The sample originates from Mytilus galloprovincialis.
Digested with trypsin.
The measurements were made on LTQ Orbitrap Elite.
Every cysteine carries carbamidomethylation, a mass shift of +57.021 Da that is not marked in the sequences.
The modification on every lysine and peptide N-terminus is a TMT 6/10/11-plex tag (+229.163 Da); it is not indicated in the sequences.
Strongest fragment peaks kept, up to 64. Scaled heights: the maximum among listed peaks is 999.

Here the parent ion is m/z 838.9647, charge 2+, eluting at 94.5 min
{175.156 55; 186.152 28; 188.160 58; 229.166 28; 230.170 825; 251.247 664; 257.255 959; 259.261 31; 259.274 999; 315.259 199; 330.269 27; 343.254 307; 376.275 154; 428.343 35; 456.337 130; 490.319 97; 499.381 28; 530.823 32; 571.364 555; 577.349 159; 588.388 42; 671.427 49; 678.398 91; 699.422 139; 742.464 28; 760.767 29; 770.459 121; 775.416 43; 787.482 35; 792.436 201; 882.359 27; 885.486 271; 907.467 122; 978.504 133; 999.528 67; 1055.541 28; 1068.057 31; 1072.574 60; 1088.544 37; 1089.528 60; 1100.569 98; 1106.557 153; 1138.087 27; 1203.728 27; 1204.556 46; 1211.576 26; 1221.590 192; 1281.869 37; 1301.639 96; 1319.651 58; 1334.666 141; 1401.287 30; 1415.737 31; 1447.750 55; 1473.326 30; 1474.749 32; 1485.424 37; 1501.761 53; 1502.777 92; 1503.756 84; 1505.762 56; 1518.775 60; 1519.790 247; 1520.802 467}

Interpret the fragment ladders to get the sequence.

With m/z 838.9647 and charge 2+, the precursor has a neutral mass of 1675.915 Da.

From the C-terminus, the y series, with water plus one proton (19.018) as its origin:
y1 376.275: +357.257 = K(+229.16)
y2 490.319: +114.044 = N
y3 577.349: +87.030 = S
y4 678.398: +101.049 = T
y5 792.436: +114.038 = N
y6 907.467: +115.031 = D
y7 978.504: +71.037 = A
y8 1106.557: +128.053 = Q
y9 1221.590: +115.033 = D
y10 1334.666: +113.076 = L/I
Last y ion to MH+: 342.26 = L/I with the terminal +229.16

b series read N-terminus first; origin at a proton (1.007):
b1 343.254: +342.247 = L/I with the terminal +229.16
b2 456.337: +113.083 = L/I
b3 571.364: +115.027 = D
b4 699.422: +128.058 = Q
b5 770.459: +71.037 = A
b6 885.486: +115.027 = D
b7 999.528: +114.042 = N
b8 1100.569: +101.041 = T
b10 1301.639: +201.070 = a mass that would fit N + S
The last b ion falls 357.27 short of MH+ minus water, which corresponds to K(+229.16)

The matching peptide is LLDQADNTSNK; 1675.915 Da is its calculated mass. Caveat: nothing in these steps tells L from I.

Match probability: 99%
Fragment matches: 230.170: cleaved tag, 315.259: a1, 343.254: b1, 376.275: y1, 428.343: a2, 456.337: b2, 490.319: y2, 571.364: b3, 577.349: y3, 671.427: a4, 678.398: y4, 699.422: b4, 742.464: a5, 770.459: b5, 775.416: y5-NH3, 792.436: y5, 885.486: b6, 907.467: y6, 978.504: y7, 999.528: b7, 1088.544: y8-H2O, 1089.528: y8-NH3, 1100.569: b8, 1106.557: y8, 1204.556: y9-NH3, 1221.590: y9, 1301.639: b10, 1334.666: y10